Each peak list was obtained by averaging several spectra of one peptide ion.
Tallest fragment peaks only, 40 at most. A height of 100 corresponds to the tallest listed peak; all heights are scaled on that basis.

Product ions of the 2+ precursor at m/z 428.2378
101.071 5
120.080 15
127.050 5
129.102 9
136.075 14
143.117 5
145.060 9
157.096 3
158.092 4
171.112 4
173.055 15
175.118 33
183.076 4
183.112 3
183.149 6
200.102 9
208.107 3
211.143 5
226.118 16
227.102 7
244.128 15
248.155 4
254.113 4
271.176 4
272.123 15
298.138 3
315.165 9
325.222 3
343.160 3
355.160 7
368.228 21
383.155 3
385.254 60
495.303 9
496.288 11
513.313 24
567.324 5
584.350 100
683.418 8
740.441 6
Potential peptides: {"N[Deamidated]GVAQPLR": "very high, 99%"}
Matched intensity: 86% | Species: Escherichia coli | Residues the ladder does not order: P6-L7
Labelled peaks:
101.071 5 immonium Q
120.080 15 none
127.050 5 none
129.102 9 int. GV-CO
136.075 14 none
143.117 5 int. VA-CO
145.060 9 a2
157.096 3 int. GV
158.092 4 y1-NH3
171.112 4 int. VA
173.055 15 b2
175.118 33 y1
183.076 4 none
183.112 3 none
183.149 6 int. PL-CO
200.102 9 int. AQ
208.107 3 none
211.143 5 int. PL
226.118 16 int. QP
227.102 7 none
244.128 15 a3
248.155 4 none
254.113 4 b3-H2O
271.176 4 y2-NH3
272.123 15 b3
298.138 3 none
315.165 9 a4
325.222 3 none
343.160 3 b4
355.160 7 none
368.228 21 y3-NH3
383.155 3 none
385.254 60 y3
495.303 9 y4-H2O
496.288 11 y4-NH3
513.313 24 y4
567.324 5 y5-NH3
584.350 100 y5
683.418 8 y6
740.441 6 y7

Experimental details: The analysed material came from Escherichia coli. The data were collected using HCD fragmentation.